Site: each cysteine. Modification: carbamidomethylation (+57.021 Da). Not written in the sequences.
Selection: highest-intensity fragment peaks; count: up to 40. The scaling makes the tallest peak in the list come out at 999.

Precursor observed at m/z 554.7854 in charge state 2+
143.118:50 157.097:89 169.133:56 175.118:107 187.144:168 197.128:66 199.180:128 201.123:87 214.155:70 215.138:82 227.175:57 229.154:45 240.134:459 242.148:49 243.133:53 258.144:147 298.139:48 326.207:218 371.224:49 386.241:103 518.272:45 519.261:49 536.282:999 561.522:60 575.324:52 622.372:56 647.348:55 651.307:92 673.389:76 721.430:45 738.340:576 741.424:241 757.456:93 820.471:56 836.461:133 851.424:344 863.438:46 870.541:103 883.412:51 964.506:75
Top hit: (carb)-TLLSDPTYR [99%]
Monoisotopic mass: 1107.5560 Da; Precursor error: +0.2 ppm; Share of listed intensity explained: 59%; Backbone bonds with an ion: 6 of 8; From protein: Stress-induced-phosphoprotein 1 (STIP1, P31948); Protein's organism: Homo sapiens; Order taken from the database: P6-Y8
Assigned peaks: 175.118 -> y1 | 199.180 -> int. LL-28 | 201.123 -> int. LS | 227.175 -> int. LL | 240.134 -> b2-18 | 258.144 -> b2 | 371.224 -> b3 | 518.272 -> y4-18 | 536.282 -> y4 | 651.307 -> y5 | 738.340 -> y6 | 851.424 -> y7 | 964.506 -> y8

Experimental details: The material is from Homo sapiens. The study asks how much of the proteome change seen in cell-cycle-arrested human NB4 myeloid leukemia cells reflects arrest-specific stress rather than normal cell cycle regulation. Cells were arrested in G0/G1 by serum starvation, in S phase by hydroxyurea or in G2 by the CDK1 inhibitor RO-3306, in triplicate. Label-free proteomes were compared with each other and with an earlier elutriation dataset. The peptides result from digestion with trypsin. These are HCD spectra.